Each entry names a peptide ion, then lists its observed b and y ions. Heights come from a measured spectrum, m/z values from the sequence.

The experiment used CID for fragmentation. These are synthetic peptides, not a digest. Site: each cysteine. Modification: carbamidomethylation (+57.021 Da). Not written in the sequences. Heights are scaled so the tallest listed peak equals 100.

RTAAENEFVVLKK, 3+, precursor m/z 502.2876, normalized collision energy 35
m/z 147.113; I 4; annotation y1
m/z 244.184; I 13; annotation y4^2
m/z 258.156; I 3; annotation b2
m/z 265.140; I 3; annotation b5^2
m/z 275.208; I 9; annotation y2
m/z 293.718; I 6; annotation y5^2
m/z 322.162; I 5; annotation b6^2
m/z 329.193; I 11; annotation b3
m/z 367.252; I 39; annotation y6^2
m/z 386.683; I 31; annotation b7^2
m/z 388.292; I 25; annotation y3
m/z 400.230; I 34; annotation b4
m/z 431.773; I 5; annotation y7^2
m/z 460.217; I 16; annotation b8^2
m/z 487.360; I 96; annotation y4
m/z 488.795; I 54; annotation y8^2
m/z 509.751; I 7; annotation b9^2
m/z 529.273; I 71; annotation b5
m/z 553.316; I 2; annotation y9^2
m/z 559.285; I 6; annotation b10^2
m/z 586.429; I 100; annotation y5
m/z 588.835; I 6; annotation y10^2
m/z 615.828; I 1; annotation b11^2
m/z 624.353; I 1; annotation y11^2
m/z 643.316; I 46; annotation b6
m/z 674.877; I 2; annotation y12^2
m/z 679.875; I 5; annotation b12^2
m/z 733.497; I 75; annotation y6
m/z 772.358; I 89; annotation b7
m/z 862.540; I 10; annotation y7
m/z 919.427; I 22; annotation b8
m/z 976.583; I 4; annotation y8
m/z 1018.495; I 10; annotation b9
m/z 1117.564; I 7; annotation b10
m/z 1230.648; I 8; annotation b11

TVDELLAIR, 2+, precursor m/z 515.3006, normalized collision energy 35
m/z 175.119; I 9; annotation y1
m/z 201.123; I 18; annotation b2
m/z 288.203; I 12; annotation y2
m/z 316.150; I 4; annotation b3
m/z 357.729; I 4; annotation y6^2
m/z 359.240; I 32; annotation y3
m/z 415.243; I 3; annotation y7^2
m/z 445.193; I 8; annotation b4
m/z 464.777; I 4; annotation y8^2
m/z 472.324; I 27; annotation y4
m/z 558.277; I 9; annotation b5
m/z 585.408; I 51; annotation y5
m/z 671.361; I 11; annotation b6
m/z 714.451; I 9; annotation y6
m/z 742.398; I 9; annotation b7
m/z 829.478; I 100; annotation y7
m/z 855.482; I 7; annotation b8

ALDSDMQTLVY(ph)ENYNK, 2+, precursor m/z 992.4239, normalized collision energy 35
m/z 424.219; I 3; annotation y3
m/z 502.214; I 4; annotation b5
m/z 538.262; I 9; annotation y4
m/z 561.747; I 1; annotation y8^2
m/z 612.271; I 2; annotation y9^2
m/z 633.255; I 5; annotation b6
m/z 667.305; I 21; annotation y5
m/z 676.300; I 6; annotation y10^2
m/z 741.820; I 2; annotation y11^2
m/z 761.313; I 11; annotation b7
m/z 799.334; I 2; annotation y12^2
m/z 842.850; I 6; annotation y13^2
m/z 862.361; I 15; annotation b8
m/z 900.363; I 6; annotation y14^2
m/z 910.334; I 100; annotation y6
m/z 956.905; I 13; annotation y15^2
m/z 975.445; I 46; annotation b9
m/z 1009.403; I 51; annotation y7
m/z 1074.514; I 31; annotation b10
m/z 1122.487; I 33; annotation y8
m/z 1223.534; I 34; annotation y9
m/z 1317.543; I 13; annotation b11
m/z 1351.593; I 5; annotation y10
m/z 1446.586; I 4; annotation b12
m/z 1482.633; I 9; annotation y11
m/z 1560.629; I 4; annotation b13
m/z 1597.660; I 4; annotation y12
m/z 1684.692; I 2; annotation y13
m/z 1723.692; I 3; annotation b14
m/z 1837.735; I 3; annotation b15

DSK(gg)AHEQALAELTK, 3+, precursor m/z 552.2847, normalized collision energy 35
m/z 203.066; I 4; annotation b2
m/z 248.160; I 6; annotation y2
m/z 327.154; I 4; annotation b5^2
m/z 337.708; I 4; annotation y6^2
m/z 361.245; I 6; annotation y3
m/z 373.226; I 2; annotation y7^2
m/z 391.675; I 6; annotation b6^2
m/z 437.256; I 6; annotation y8^2
m/z 445.204; I 16; annotation b3
m/z 455.704; I 12; annotation b7^2
m/z 490.287; I 18; annotation y4
m/z 491.223; I 20; annotation b8^2
m/z 501.777; I 10; annotation y9^2
m/z 516.241; I 12; annotation b4
m/z 561.324; I 32; annotation y5
m/z 570.306; I 24; annotation y10^2
m/z 583.283; I 8; annotation b10^2
m/z 605.825; I 100; annotation y11^2
m/z 647.805; I 8; annotation b11^2
m/z 653.300; I 8; annotation b5
m/z 674.408; I 34; annotation y6
m/z 704.347; I 8; annotation b12^2
m/z 726.894; I 50; annotation y12^2
m/z 745.445; I 24; annotation y7
m/z 754.871; I 8; annotation b13^2
m/z 770.410; I 8; annotation y13^2
m/z 782.343; I 2; annotation b6
m/z 873.504; I 4; annotation y8
m/z 1002.547; I 4; annotation y9